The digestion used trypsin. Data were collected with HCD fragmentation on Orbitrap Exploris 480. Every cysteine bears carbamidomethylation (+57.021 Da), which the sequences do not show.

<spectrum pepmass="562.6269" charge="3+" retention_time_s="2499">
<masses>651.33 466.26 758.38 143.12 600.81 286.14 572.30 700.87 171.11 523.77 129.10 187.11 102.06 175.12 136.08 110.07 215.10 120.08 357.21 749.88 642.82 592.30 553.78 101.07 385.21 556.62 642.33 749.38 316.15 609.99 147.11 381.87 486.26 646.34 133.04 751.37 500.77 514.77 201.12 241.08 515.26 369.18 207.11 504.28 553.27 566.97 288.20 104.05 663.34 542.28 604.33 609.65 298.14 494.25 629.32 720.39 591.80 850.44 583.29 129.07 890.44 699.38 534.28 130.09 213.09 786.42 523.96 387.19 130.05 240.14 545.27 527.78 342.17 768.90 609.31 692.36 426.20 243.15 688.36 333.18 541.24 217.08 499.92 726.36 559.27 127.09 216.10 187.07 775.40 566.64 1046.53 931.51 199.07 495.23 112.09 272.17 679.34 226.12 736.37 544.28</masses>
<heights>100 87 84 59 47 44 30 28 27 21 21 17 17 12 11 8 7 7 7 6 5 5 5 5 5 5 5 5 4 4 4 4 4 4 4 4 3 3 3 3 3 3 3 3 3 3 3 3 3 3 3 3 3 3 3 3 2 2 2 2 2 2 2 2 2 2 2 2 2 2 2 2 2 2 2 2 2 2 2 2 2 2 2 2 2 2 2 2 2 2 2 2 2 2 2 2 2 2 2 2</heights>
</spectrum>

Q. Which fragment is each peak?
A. 175.12 -> y1 | 931.51 -> y9 | 466.26 -> y9^2 | 1046.53 -> y10 | 523.77 -> y10^2 | 572.30 -> y11^2 | 600.81 -> y12^2 | 651.33 -> y13^2 | 700.87 -> y14^2 | 758.38 -> y15^2 | 171.11 -> b2 | 286.14 -> b3 | 385.21 -> b4 | 486.26 -> b5 | 786.42 -> y7-NH3 | 514.77 -> y10-H2O^2 | 515.26 -> y10-NH3^2 | 591.80 -> y12-H2O^2 | 592.30 -> y12-NH3^2 | 642.33 -> y13-H2O^2 | 642.82 -> y13-NH3^2 | 692.36 -> y14-NH3^2 | 749.38 -> y15-H2O^2 | 143.12 -> a2 | 357.21 -> a4 | 556.62 -> precursor-H2O^3 | 129.07 -> int(GA) | 187.11 -> int(SV) | 201.12 -> int(VT) | 213.09 -> int(PD) | 215.10 -> int(VD) | 298.14 -> int(DVT-H2O) | 316.15 -> int(DVT) | 101.07 -> imm(Q) | 112.09 -> imm(R-NH3) | 749.88 -> y15-H2O^2 iso1

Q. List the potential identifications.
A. AVDVTGPDGASVQGTRR
Chance of being right: 99%

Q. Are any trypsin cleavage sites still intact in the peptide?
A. 1 left uncut: after R16.

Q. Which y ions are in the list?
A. y1, y9, y10, y11, y12, y13, y14 and y15.

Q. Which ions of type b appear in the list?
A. b2, b3, b4 and b5.